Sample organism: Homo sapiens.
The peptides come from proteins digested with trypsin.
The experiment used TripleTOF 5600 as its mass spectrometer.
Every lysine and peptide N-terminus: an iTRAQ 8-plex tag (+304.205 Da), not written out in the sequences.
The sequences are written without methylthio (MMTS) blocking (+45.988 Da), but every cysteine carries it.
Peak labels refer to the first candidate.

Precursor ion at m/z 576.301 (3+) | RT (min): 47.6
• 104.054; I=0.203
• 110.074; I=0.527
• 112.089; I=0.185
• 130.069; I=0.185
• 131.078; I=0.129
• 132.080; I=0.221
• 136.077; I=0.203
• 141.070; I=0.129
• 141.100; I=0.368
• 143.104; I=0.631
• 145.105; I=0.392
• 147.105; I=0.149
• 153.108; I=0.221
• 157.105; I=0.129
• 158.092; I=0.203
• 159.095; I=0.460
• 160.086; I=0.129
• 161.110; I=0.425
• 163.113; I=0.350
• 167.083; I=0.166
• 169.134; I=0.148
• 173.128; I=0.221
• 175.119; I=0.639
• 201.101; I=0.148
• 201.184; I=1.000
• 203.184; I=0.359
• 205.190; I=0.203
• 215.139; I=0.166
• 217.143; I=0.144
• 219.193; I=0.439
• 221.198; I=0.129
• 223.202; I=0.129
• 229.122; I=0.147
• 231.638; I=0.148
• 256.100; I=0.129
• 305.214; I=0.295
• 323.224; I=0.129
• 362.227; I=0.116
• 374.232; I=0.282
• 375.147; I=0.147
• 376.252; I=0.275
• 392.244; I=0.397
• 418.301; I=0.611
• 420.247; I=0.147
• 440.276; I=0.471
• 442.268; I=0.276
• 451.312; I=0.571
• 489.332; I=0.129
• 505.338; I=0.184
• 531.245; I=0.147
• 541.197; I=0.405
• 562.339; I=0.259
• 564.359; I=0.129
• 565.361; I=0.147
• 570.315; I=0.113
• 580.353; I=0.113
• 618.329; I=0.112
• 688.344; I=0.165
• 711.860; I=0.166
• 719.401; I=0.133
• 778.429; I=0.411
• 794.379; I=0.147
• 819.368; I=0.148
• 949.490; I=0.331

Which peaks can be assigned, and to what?
175.119 -> y1; 231.638 -> y3(2+); 392.244 -> b1; 505.338 -> b2; 562.339 -> b3; 778.429 -> b5; 158.092 -> y1-17; 819.368 -> y6-17; 104.054 -> immonium M; 112.089 -> immonium R-17; 305.214 -> intact tag

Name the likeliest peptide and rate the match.
SLGTDLMNEMRR, 99%

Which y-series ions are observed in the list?
y1 and y3.